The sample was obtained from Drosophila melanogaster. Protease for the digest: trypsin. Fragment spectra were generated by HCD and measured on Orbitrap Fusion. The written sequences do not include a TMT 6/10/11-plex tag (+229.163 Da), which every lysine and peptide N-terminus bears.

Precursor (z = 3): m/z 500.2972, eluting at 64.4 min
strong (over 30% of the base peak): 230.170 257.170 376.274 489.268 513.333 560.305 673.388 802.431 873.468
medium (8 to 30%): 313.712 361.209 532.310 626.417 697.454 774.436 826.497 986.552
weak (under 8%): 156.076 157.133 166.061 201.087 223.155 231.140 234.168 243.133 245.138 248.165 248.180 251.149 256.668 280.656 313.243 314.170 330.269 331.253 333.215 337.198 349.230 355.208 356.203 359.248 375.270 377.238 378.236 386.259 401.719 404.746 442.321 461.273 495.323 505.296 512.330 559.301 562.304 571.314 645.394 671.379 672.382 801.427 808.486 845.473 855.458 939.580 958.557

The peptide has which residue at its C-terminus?
K, lysine.

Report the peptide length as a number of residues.
Length: 9 residues.

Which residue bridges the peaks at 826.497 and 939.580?
With a residue mass of 113.084, leucine or isoleucine (L/I) matches the gap of 113.083.

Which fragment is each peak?
y1+	376.274
b3+	560.305
y2+	513.333
b5+	802.431
y2++	257.170
b6+	873.468
b4+	673.388
tag ion	230.170
b2+	489.268
y3+	626.417
y4+	697.454
b1+	361.209
a3+	532.310
b7+	986.552
a5+	774.436
y5+	826.497
y3++	313.712
a4+	645.394
a6+	845.473
y2-H2O+	495.323
y4++	349.230
a1+	333.215
int LH	251.149
int LE	243.133
a2+	461.273
y5-H2O+	808.486
a7+	958.557
y1-NH3+	359.248
b8++	562.304
y5-H2O++	404.746
y6+	939.580
int LH-CO	223.155
int ALE	314.170
int EA	201.087
b6-H2O+	855.458

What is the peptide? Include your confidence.
* MQALEALHK 0.99